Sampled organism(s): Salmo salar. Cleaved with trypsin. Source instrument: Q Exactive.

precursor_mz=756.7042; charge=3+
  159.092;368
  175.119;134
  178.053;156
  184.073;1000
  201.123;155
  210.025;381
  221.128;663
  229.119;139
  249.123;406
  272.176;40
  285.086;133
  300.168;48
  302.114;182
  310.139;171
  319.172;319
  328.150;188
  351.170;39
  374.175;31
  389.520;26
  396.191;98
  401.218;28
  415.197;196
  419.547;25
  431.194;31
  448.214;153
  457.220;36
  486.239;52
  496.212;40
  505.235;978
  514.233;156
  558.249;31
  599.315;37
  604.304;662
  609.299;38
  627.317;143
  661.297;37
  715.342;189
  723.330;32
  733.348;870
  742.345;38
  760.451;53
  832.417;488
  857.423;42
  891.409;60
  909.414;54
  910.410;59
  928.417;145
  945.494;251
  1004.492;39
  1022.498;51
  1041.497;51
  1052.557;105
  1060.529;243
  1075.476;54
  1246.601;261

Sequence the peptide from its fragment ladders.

The precursor at m/z 756.7042, charge 3+, has a neutral mass of 2267.091 Da.

The y ions, taken from the C-terminus, build up from water plus a proton (19.018):
y1 175.119: +156.101 = R
y3 319.172: +144.053 = a gap (could be G + S, in either order)
y4 448.214: +129.042 = E
y5 505.235: +57.021 = G
y6 604.304: +99.069 = V
y7 733.348: +129.044 = E
y8 832.417: +99.069 = V
y9 945.494: +113.077 = L/I
y10 1060.529: +115.035 = D
y11 1246.601: +186.072 = W
Gap between the last y ion and the whole peptide (MH+): 1021.50 = residues not identified by this step

b series, read from the N-terminus, starting from a proton (1.007):
b2 249.123: +248.116 = a gap (could be F + T, in either order)
b3 396.191: +147.068 = F
b? 723.330: +327.139 = residues not identified by this step
b? 909.414: +186.084 = W
b? 1022.498: +113.084 = L/I

Combined: <248.116>F<327.139>WLWDLVEVGE<144.053>R. These steps give only the mass of each gap. Mass does not tell L from I, so L stands for either.

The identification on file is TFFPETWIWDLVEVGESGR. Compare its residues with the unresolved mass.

TF weighs 248.116, for the gap of 248.116.
PET weighs 327.143, for the gap of 327.139.
SG weighs 144.053, for the gap of 144.053.
The whole peptide comes to 2267.090 Da, against 2267.091 measured.

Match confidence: near certain, 99%
Identified fragments: {"175.119": "y1+ +R", "319.172": "y3+ +SG", "448.214": "y4+ +E", "505.235": "y5+ +G", "604.304": "y6+ +V", "733.348": "y7+ +E", "832.417": "y8+ +V", "945.494": "y9+ +L", "1060.529": "y10+ +D", "1246.601": "y11+ +W", "249.123": "b2+ +TF", "396.191": "b3+ +F", "723.330": "b6+ +PET", "909.414": "b7+ +W", "1022.498": "b8+ +I", "715.342": "y7-H2O+", "891.409": "b7-H2O+", "1004.492": "b8-H2O+", "221.128": "a2+", "201.123": "internal DL-CO", "229.119": "internal DL", "272.176": "internal WI-CO", "300.168": "internal WI", "302.114": "internal WD", "310.139": "internal PET-H2O", "328.150": "internal PET", "401.218": "internal TWI", "415.197": "internal IWD", "627.317": "internal PETWI", "159.092": "imm W", "910.410": "b7+ isotope"}